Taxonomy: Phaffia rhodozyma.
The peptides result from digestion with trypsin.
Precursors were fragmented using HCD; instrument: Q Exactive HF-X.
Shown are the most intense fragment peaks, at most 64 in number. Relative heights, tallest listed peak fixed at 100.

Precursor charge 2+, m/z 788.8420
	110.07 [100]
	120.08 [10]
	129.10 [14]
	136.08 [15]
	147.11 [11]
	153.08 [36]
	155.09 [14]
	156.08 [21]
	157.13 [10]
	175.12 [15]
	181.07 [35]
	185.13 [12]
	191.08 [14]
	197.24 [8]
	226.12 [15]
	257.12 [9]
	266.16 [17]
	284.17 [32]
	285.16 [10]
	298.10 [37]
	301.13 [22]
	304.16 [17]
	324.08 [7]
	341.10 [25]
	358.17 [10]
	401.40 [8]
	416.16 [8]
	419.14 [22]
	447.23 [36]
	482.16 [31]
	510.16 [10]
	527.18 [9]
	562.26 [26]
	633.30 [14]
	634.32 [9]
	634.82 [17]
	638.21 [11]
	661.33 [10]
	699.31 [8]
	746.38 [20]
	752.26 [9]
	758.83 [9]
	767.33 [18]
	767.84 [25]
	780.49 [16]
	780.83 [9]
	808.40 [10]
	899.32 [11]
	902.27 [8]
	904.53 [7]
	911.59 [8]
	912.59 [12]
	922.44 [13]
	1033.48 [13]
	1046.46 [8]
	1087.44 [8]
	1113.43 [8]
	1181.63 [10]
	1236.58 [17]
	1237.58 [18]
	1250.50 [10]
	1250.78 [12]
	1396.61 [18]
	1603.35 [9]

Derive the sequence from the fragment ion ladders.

The precursor has m/z 788.8420 and charge 2+, which gives a neutral mass of 1575.669 Da.

y series, C-terminal residue first, counted from water plus a proton (19.018):
y1 147.11: +128.09 = K
y2 284.17: +137.06 = H
y3 447.23: +163.06 = Y
y4 562.26: +115.03 = D
y5 661.33: +99.07 = V
y6 808.40: +147.07 = F
y7 922.44: +114.04 = N
y9 1236.58: +314.14 = perhaps Q + W (order unknown)
y10 1396.61: +160.03 = C(+57.02)
The whole peptide (MH+) lies 180.07 above the last y ion, matching H with the terminal +43.01

b series, read from the N-terminus, starting from a proton (1.007):
b1 181.07: +180.06 = H with the terminal +43.01
b2 341.10: +160.03 = C(+57.02)
b3 527.18: +186.08 = W

From b 527.18, y 922.44 and the neutral mass: 128.06 = Q

The matching sequence is (carb)-HC(cam)WQNFVDYHK, which has a calculated mass of 1575.668 Da.

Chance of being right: 90%
Assignments: 110.07 is H immonium; 447.23 is y3; 153.08 is a1; 181.07 is b1; 284.17 is y2; 562.26 is y4; 341.10 is b2; 301.13 is int(YH); 1237.58 is y9 iso1; 1396.61 is y10; 266.16 is y2-H2O; 1236.58 is y9; 136.08 is Y immonium; 129.10 is y1-H2O; 1033.48 is y8-NH3; 922.44 is y7; 899.32 is b6-NH3; 638.21 is b4-NH3; 147.11 is y1; 661.33 is y5; 120.08 is F immonium; 808.40 is y6; 527.18 is b3; 752.26 is b5-NH3; 416.16 is int(DYH); 1113.43 is b8-NH3